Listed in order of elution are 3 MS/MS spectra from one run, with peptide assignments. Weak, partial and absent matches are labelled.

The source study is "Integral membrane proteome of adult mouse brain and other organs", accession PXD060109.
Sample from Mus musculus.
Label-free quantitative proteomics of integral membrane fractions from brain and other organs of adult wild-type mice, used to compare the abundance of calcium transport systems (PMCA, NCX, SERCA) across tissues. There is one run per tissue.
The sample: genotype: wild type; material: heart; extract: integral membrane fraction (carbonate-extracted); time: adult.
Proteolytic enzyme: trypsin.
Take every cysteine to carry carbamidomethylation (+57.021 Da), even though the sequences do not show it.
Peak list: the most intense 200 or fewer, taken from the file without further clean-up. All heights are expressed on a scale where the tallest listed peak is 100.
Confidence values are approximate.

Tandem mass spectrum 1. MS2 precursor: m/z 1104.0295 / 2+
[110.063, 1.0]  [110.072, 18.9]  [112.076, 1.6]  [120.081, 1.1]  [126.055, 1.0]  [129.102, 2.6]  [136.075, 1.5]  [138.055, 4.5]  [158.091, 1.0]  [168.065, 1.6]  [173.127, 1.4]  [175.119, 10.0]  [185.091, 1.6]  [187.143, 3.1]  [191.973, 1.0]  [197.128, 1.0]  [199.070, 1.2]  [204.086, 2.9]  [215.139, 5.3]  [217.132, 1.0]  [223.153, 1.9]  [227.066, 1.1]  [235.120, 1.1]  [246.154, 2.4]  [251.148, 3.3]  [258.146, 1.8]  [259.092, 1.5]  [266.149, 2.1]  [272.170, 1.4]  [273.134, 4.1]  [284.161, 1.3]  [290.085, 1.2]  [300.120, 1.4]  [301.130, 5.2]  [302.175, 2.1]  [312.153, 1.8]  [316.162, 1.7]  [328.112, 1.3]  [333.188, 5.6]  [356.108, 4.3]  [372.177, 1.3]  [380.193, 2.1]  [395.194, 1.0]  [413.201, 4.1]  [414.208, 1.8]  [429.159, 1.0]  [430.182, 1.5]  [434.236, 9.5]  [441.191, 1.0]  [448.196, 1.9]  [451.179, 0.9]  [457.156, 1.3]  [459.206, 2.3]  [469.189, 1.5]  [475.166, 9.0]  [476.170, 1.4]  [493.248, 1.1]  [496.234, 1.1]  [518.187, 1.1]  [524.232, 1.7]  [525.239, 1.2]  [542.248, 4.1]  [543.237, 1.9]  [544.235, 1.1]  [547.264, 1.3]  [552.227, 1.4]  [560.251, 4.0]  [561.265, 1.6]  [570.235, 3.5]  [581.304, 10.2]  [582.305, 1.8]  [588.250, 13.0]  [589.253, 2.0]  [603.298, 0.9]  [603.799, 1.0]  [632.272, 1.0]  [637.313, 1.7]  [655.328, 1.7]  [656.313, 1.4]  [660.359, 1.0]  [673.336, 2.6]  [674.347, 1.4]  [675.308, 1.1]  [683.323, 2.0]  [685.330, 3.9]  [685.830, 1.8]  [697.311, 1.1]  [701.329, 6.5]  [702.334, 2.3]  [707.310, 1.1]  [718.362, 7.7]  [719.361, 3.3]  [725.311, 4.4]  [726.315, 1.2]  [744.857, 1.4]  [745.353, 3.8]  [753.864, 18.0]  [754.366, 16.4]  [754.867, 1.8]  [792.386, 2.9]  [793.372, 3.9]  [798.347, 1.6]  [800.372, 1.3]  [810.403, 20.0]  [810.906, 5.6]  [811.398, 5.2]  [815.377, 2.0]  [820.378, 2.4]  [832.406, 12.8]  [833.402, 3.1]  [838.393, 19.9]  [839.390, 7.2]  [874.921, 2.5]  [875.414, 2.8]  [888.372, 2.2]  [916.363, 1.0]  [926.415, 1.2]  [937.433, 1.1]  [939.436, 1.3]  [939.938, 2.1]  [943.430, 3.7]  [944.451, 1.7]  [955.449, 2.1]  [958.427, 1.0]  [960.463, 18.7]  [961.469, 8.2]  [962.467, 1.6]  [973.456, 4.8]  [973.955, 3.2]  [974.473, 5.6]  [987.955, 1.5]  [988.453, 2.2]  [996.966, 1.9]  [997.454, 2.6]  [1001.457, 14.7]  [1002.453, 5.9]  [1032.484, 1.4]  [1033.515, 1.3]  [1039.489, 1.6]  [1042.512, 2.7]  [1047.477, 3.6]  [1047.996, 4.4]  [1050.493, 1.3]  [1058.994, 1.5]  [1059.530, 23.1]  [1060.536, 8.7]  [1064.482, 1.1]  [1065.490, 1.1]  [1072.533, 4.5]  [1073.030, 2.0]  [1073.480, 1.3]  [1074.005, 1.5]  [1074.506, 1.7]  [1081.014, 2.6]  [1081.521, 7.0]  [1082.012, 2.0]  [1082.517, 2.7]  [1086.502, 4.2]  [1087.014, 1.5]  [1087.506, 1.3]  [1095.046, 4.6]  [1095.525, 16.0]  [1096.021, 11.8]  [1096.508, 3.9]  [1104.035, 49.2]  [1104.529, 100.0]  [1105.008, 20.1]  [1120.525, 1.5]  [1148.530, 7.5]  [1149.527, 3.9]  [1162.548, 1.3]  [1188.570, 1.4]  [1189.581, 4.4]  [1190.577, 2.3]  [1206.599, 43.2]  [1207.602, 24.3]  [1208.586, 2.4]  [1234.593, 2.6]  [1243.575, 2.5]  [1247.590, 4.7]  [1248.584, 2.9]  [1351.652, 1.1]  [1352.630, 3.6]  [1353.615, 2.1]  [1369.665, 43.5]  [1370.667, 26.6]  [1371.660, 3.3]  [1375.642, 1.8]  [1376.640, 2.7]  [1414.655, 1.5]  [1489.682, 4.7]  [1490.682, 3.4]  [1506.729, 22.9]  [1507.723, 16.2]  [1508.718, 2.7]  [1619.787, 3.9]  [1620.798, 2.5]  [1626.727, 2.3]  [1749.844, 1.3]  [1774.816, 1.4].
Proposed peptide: ITS[Formyl]EELHYFVQNHFTSAR, highly likely
Chemical formula: C99H143N27O31; Error: +0.1 ppm; Share of listed intensity explained: 78%; Protein: Cytochrome b-c1 complex subunit 2, mitochondrial (Uqcrc2, Q9DB77); Residues: 200-217; Species: Mus musculus; Precursor neutral mass: 2206.044 Da
Marked peaks: 110.072: H immonium; 120.081: F immonium; 136.075: Y immonium; 158.091: y1-NH3; 175.119: y1; 187.143: a2; 197.128: b2-H2O; 215.139: b2; 223.153: LH-CO internal; 246.154: y2; 251.148: LH internal; 259.092: EE internal; 273.134: HY-CO internal; 301.130: HY internal; 302.175: a3; 312.153: b3-H2O; 316.162: y3-NH3; 333.188: y3; 372.177: EEL internal; 380.193: ELH internal; 434.236: y4; 441.191: b4-H2O; 448.196: HYF internal; 459.206: b4; 475.166: TS[Formyl]EE internal; 476.170: TS[Formyl]EE internal iso1; 547.264: HYFV internal; 560.251: a5; 570.235: b5-H2O; 581.304: y5; 582.305: y5 iso1; 588.250: b5; 589.253: b5 iso1; 603.799: y10 2+; 673.336: a6; 683.323: b6-H2O; 685.330: y11 2+; 685.830: y11 2+ iso1; 701.329: b6; 702.334: b6 iso1; 718.362: y6; 719.361: y6 iso1; 744.857: y12-H2O 2+; 745.353: b12 2+; 753.864: y12 2+; 754.366: y12 2+ iso1; 754.867: y12 2+ iso2; 810.403: y13 2+; 810.906: y13 2+ iso1; 815.377: y7-NH3; 820.378: b7-H2O; 832.406: y7; 833.402: y7 iso1; 838.393: b7; 839.390: b7 iso1; 874.921: y14 2+; 943.430: y8-NH3; 960.463: y8; 961.469: y8 iso1; 962.467: y8 iso2; 973.456: a8; 987.955: y16-H2O 2+; 988.453: y16-NH3 2+; 996.966: y16 2+; 1001.457: b8; 1002.453: b8 iso1; 1042.512: y9-NH3; 1047.477: y17 2+; 1059.530: y9; 1060.536: y9 iso1; 1095.525: parent-NH3 2+; 1096.021: parent-NH3 2+ iso1; 1104.035: parent 2+; 1104.529: parent 2+ iso1; 1120.525: a9; 1148.530: b9; 1149.527: b9 iso1; 1189.581: y10-NH3; 1190.577: y10-NH3 iso1; 1206.599: y10; 1207.602: y10 iso1; 1247.590: b10; 1248.584: b10 iso1; 1351.652: y11-H2O; 1352.630: y11-NH3; 1369.665: y11; 1370.667: y11 iso1; 1371.660: y11 iso2; 1375.642: b11; 1376.640: b11 iso1; 1489.682: b12; 1490.682: b12 iso1; 1506.729: y12; 1507.723: y12 iso1; 1508.718: y12 iso2; 1619.787: y13; 1620.798: y13 iso1

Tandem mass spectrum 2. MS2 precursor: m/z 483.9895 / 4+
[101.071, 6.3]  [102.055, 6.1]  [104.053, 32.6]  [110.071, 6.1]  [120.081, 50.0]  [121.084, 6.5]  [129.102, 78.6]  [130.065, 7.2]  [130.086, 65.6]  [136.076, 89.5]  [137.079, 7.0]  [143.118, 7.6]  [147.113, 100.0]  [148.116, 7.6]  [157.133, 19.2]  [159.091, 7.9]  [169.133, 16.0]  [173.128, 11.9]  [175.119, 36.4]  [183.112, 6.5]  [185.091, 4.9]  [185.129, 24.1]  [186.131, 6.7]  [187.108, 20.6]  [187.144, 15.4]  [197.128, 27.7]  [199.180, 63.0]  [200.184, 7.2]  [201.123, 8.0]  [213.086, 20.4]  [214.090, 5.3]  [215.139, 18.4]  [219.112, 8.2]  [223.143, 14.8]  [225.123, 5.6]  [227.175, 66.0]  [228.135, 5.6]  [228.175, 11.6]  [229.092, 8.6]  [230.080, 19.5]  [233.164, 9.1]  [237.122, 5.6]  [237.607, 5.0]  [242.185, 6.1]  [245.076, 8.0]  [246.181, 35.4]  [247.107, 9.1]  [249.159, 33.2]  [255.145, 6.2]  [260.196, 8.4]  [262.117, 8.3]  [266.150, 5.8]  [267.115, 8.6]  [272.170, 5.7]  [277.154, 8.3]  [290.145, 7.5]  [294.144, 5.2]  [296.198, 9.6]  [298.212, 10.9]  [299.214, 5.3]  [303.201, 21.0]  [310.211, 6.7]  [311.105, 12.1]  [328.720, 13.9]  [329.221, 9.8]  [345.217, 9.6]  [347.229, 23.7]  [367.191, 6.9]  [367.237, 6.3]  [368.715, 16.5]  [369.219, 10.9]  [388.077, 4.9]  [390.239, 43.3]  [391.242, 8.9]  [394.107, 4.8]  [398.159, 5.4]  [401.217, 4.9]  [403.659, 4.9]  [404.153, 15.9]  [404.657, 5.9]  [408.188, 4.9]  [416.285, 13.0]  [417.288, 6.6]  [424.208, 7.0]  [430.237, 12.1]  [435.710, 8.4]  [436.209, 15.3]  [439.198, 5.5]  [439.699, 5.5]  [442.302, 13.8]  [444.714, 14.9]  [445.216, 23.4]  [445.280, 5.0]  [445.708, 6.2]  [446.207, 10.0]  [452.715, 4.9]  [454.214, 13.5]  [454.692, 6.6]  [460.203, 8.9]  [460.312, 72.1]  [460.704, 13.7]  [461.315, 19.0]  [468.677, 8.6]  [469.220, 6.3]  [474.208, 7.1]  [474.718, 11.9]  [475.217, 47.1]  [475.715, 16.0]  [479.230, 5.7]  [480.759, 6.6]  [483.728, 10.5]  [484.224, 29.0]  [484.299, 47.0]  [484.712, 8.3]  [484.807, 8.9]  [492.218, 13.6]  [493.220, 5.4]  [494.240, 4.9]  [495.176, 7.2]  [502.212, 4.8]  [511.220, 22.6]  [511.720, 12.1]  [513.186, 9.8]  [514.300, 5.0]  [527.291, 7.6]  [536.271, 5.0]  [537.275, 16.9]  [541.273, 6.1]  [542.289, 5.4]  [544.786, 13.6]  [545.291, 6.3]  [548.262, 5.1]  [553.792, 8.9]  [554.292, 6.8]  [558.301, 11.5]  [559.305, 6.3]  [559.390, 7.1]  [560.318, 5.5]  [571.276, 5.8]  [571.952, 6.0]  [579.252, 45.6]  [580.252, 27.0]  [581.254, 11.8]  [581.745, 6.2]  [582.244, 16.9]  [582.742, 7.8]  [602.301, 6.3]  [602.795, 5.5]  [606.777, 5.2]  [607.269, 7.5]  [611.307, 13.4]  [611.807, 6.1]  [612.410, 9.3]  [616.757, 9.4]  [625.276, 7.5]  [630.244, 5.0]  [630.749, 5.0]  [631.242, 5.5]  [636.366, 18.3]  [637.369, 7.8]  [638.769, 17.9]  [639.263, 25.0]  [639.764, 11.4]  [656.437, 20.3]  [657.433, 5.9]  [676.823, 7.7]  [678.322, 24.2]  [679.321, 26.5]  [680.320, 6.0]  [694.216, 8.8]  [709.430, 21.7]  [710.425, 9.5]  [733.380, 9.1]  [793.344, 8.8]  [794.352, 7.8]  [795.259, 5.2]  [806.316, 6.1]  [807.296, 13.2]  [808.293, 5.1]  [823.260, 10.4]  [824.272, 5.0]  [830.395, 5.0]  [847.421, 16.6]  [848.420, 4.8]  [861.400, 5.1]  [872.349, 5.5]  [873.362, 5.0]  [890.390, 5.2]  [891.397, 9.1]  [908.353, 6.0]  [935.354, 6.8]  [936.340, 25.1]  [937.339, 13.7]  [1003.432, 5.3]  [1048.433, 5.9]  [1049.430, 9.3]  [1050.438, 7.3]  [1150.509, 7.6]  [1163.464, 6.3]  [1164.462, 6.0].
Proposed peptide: ILYM[Oxidation]MDEINNPVLTVK + an aluminium ion in place of three protons (+23.958 Da) (site open), more likely than not or ILYMM[Oxidation]DEINNPVLTVK with an aluminium ion in place of three protons (+23.958 Da); the site is not settled, less likely
Positional isomers that this scan does not fully resolve.
Precursor neutral mass: 1931.929 Da
Marked peaks under the best match: 102.055: E immonium; 104.053: M immonium; 129.102: y1-H2O; 130.086: y1-NH3; 136.076: Y immonium; 137.079: Y immonium iso1; 147.113: y1; 148.116: y1 iso1; 199.180: a2; 200.184: a2 iso1; 227.175: b2; 246.181: y2; 310.211: PVL internal; 328.720: y6 2+; 329.221: y3-H2O; 347.229: y3; 390.239: b3; 391.242: b3 iso1; 442.302: y4-H2O; 460.312: y4; 461.315: y4 iso1; 537.275: b4; 656.437: y6; 807.296: b6; 808.293: b6 iso1; 872.349: b7-CH4SO; 936.340: b7; 937.339: b7 iso1; 1049.430: b8; 1050.438: b8 iso1; 1163.464: b9; 1164.462: b9 iso1

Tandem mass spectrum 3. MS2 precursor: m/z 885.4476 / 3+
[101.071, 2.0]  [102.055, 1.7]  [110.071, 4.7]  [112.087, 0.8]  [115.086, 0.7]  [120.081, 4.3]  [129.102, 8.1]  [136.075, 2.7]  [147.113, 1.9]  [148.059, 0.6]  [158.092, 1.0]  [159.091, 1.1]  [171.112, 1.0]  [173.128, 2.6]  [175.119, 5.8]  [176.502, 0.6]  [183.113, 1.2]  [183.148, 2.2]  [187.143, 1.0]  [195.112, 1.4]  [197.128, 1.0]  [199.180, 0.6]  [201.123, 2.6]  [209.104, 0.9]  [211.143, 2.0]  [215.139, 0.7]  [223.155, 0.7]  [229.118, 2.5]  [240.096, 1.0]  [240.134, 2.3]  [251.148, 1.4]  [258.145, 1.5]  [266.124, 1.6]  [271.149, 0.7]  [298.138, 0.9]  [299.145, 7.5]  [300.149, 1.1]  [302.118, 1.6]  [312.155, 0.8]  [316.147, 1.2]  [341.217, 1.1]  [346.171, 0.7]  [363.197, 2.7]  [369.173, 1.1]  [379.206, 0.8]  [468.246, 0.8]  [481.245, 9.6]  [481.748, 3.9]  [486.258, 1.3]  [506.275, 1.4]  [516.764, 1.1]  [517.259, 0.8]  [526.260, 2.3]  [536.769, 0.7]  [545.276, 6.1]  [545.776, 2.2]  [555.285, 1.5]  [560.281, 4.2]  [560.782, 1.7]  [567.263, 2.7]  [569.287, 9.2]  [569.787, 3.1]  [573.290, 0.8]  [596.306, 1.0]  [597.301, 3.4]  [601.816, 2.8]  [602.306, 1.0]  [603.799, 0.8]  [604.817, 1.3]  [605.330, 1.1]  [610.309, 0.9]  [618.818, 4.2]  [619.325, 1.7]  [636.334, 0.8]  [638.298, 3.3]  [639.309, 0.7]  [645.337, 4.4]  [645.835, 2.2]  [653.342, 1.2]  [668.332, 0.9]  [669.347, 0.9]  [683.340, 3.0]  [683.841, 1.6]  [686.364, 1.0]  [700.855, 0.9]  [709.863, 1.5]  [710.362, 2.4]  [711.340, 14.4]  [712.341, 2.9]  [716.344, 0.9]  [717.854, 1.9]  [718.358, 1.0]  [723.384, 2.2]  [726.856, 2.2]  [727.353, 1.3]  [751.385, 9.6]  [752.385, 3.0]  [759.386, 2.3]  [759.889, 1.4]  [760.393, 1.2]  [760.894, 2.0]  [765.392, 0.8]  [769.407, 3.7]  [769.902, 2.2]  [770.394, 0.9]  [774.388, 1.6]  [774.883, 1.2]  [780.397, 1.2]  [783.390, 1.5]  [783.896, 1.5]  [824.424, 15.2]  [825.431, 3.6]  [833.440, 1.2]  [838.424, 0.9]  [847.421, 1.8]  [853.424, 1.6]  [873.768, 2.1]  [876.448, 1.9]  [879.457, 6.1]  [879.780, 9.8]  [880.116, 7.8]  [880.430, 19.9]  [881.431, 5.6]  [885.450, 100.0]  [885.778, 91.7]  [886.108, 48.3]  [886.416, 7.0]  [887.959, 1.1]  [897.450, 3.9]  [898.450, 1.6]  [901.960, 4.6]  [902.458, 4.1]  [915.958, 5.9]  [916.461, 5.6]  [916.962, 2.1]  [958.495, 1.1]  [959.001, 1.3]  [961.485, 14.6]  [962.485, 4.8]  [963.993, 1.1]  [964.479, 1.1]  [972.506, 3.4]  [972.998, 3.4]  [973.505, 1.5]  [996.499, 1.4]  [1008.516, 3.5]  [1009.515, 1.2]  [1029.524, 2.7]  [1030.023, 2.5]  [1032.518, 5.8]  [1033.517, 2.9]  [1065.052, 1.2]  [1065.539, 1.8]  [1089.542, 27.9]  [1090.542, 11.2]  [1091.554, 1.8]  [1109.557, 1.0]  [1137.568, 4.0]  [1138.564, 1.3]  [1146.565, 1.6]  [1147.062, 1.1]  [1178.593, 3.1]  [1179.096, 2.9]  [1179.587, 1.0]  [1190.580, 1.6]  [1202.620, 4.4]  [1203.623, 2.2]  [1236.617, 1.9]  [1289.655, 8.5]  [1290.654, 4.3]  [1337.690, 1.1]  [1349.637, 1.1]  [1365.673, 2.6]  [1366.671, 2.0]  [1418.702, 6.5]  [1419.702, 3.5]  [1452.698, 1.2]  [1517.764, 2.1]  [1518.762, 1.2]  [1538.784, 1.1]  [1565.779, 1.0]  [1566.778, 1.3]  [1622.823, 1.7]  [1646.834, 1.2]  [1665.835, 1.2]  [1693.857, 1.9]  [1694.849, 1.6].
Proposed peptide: [Formyl]-NRPGNALEKEVESIGAHLNAYSTR, highly likely
Chemical formula: C112H180N36O39; Error: +0.0 ppm; Share of listed intensity explained: 86%; Protein: Cytochrome b-c1 complex subunit 1, mitochondrial (Uqcrc1, Q9CZ13); Residues: 103-126; Species: Mus musculus; Precursor neutral mass: 2653.321 Da
Marked peaks: 102.055: E immonium; 110.071: H immonium; 112.087: R-NH3 immonium; 136.075: Y immonium; 158.092: y1-NH3; 171.112: IG internal; 173.128: SI-CO internal; 175.119: y1; 183.113: SI-H2O internal; 201.123: SI internal; 209.104: AH internal; 223.155: HL-CO internal; 229.118: EV internal; 240.134: EK-H2O internal; 251.148: HL internal; 258.145: EK internal; 266.124: GAH internal; 271.149: a2; 298.138: VES-H2O internal; 299.145: b2; 300.149: b2 iso1; 316.147: VES internal; 346.171: y3-NH3; 363.197: y3; 379.206: IGAH internal; 481.245: y8 2+; 481.748: y8 2+ iso1; 486.258: EKEV internal; 516.764: y9 2+; 526.260: y4; 536.769: y10-NH3 2+; 545.276: y10 2+; 545.776: y10 2+ iso1; 560.281: b10-H2O 2+; 560.782: b10-H2O 2+ iso1; 567.263: b5; 569.287: b10 2+; 569.787: b10 2+ iso1; 597.301: y5; 601.816: y11 2+; 610.309: b11-NH3 2+; 618.818: b11 2+; 619.325: b11 2+ iso1; 636.334: y12-H2O 2+; 638.298: b6; 645.337: y12 2+; 645.835: y12 2+ iso1; 683.340: b12 2+; 683.841: b12 2+ iso1; 700.855: y13-H2O 2+; 709.863: y13 2+; 710.362: y13 2+ iso1; 711.340: y6; 712.341: y6 iso1; 717.854: b13-H2O 2+; 718.358: b13-H2O 2+ iso1; 723.384: a7; 726.856: b13 2+; 727.353: b13 2+ iso1; 751.385: b7; 752.385: b7 iso1; 759.386: y14 2+; 759.889: y14 2+ iso1; 760.393: y14 2+ iso2; 760.894: y14 2+ iso3; 774.388: b14-H2O 2+; 774.883: b14-H2O 2+ iso1; 783.390: b14 2+; 783.896: b14 2+ iso1; 824.424: y7; 825.431: y7 iso1; 838.424: b16-H2O 2+; 847.421: b16 2+; 879.457: parent-H2O 3+; 879.780: parent-NH3 3+; 880.116: parent-NH3 3+ iso1; 880.430: b8; 881.431: b8 iso1; 885.450: parent 3+; 885.778: parent 3+ iso1; 886.108: parent 3+ iso2; 887.959: y16 2+; 915.958: b17 2+; 916.461: b17 2+ iso1; 916.962: b17 2+ iso2; 961.485: y8; 962.485: y8 iso1; 963.993: b18-NH3 2+; 972.506: b18 2+; 1008.516: b9; 1009.515: b9 iso1; 1029.524: b19 2+; 1030.023: b19 2+ iso1; 1032.518: y9; 1033.517: y9 iso1; 1065.052: b20 2+; 1089.542: y10; 1090.542: y10 iso1; 1091.554: y10 iso2; 1137.568: b10; 1138.564: b10 iso1; 1146.565: b21 2+; 1147.062: b21 2+ iso1; 1178.593: y22 2+; 1179.096: y22 2+ iso1; 1202.620: y11; 1203.623: y11 iso1; 1236.617: b11; 1289.655: y12; 1290.654: y12 iso1; 1365.673: b12; 1366.671: b12 iso1; 1418.702: y13; 1419.702: y13 iso1; 1452.698: b13; 1517.764: y14; 1518.762: y14 iso1; 1565.779: b14; 1566.778: b14 iso1; 1622.823: b15; 1646.834: y15; 1693.857: b16; 1694.849: b16 iso1